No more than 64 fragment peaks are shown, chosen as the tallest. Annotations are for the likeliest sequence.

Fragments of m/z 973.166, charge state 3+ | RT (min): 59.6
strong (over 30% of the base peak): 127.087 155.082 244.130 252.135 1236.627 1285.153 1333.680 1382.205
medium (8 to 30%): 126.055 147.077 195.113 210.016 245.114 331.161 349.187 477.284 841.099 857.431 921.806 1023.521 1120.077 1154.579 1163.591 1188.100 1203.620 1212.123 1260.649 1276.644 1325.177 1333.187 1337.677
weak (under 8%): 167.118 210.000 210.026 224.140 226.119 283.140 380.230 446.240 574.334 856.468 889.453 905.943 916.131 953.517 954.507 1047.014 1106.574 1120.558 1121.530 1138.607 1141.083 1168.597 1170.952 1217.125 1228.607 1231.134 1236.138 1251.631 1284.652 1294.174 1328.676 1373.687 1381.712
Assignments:
* 1333.680 = y27++
* 155.082 = b2
* 1285.153 = y26++
* 127.087 = a2
* 244.130 = y2
* 1382.205 = y28++
* 1236.627 = y25++
* 252.135 = b3
* 349.187 = b4
* 195.113 = internal PP
* 921.806 = y28+++
* 331.161 = y3
* 1276.644 = y26-NH3++
* 1188.100 = y24++
* 1337.677 = b28++
* 147.077 = y1
* 477.284 = internal PPPGK
* 226.119 = y2-H2O
* 1294.174 = b27++
* 889.453 = y27+++
* 380.230 = internal PPGK
* 1373.687 = y28-NH3++
* 1328.676 = b28-H2O++
* 283.140 = internal PQG
* 167.118 = internal PP-CO
* 446.240 = b5
* 224.140 = a3
* 574.334 = internal PPPPGK
* 1047.014 = y21++
* 905.943 = y18++
* 1121.530 = y11
Candidate: GPPPPPPGKPQGPPPQGGRPQ(+0.98)GPPQGQSPQ, uncertain; else GPPPPPPGKPQGPPPQGGRPQGPPQ(+0.98)GQSPQ, outside chance; else GPPPPPPGKPQGPPPQGGRPQGPPQGQ(+0.98)SPQ, outside chance
Too few site-determining ions to place the modification firmly.
From protein: Salivary acidic proline-rich phosphoprotein 1/2 (PRH1, P02810) | Position in protein: 137-166

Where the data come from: The sample under study is from Homo sapiens. The sample: material: stimulated saliva; extract: LysC and trypsin digest; method: nano-LC C18 reversed phase, Q Exactive HF, top12 DDA HCD. Acquired with HCD fragmentation.